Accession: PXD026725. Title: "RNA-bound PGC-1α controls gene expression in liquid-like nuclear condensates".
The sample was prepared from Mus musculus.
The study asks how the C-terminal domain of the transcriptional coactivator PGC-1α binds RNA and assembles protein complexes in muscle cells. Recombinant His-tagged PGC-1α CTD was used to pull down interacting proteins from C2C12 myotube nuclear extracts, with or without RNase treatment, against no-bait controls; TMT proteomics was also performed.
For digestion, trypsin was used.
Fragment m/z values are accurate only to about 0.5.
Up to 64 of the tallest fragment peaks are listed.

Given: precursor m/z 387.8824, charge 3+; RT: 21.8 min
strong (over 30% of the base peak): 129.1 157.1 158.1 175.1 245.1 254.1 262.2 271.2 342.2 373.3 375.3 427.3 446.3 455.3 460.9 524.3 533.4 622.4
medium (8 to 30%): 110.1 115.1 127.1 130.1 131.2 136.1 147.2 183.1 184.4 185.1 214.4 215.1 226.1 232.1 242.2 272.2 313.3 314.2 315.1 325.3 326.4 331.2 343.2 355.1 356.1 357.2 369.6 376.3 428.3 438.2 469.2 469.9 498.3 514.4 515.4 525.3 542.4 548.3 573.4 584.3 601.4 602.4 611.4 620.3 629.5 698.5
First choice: NRAISSSAISR, 0.99
Modifications: none | Calculated mass: 1160.6262 Da | Intensity explained: 41% | Backbone bonds with an ion: 10 of 10 | Protein match: Cleavage and polyadenylation specificity factor subunit 6 (Cpsf6, Q6NVF9) | Protein positions: 421-431 | Organism: Mus musculus | Residues the ladder does not order: none
Peaks accounted for:
175.1	y1
375.3	y3
446.3	y4
262.2	y2
533.4	y5
342.2	b3
455.3	b4
271.2	b2
524.3	y10(2+)
254.1	b2-NH3
314.2	a3
620.3	y6
542.4	b5
376.3	y3+i
438.2	b4-NH3
136.1	b2(2+)